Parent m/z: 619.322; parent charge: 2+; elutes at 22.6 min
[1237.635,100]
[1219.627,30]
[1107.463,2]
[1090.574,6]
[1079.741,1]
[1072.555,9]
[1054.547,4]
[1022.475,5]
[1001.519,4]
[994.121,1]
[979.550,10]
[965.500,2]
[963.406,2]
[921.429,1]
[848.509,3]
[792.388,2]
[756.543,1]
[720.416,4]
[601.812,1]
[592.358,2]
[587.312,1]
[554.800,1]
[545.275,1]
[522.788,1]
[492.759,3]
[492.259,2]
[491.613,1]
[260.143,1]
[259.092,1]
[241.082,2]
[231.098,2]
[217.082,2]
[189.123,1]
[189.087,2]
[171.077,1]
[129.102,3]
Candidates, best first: {"EEMKQRKAAF": "99%"}
PTMs: none
Calculated mass: 1236.6285 Da
Matched intensity: 69%
Bonds covered: 7 of 9
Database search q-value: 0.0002
From protein: EF-hand domain-containing protein D2 (EFHD2, Q96C19)
Organism: Homo sapiens
Order not shown by the fragments: R6-A8
Ions assigned: 592.358 = y5 | 720.416 = y6 | 848.509 = y7 | 979.550 = y8 | 554.800 = y9^2 | 259.092 = b2 | 1001.519 = b8 | 1072.555 = b9 | 1090.574 = y9-18 | 241.082 = b2-18 | 492.259 = b8-18^2 | 1054.547 = b9-18 | 231.098 = a2 | 1237.635 = parent

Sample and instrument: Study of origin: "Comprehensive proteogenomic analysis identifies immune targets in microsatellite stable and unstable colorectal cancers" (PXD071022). In terms of species, the sample is from Homo sapiens. These are peptides measured without any protease digest. The instrument in this experiment was Orbitrap Ascend.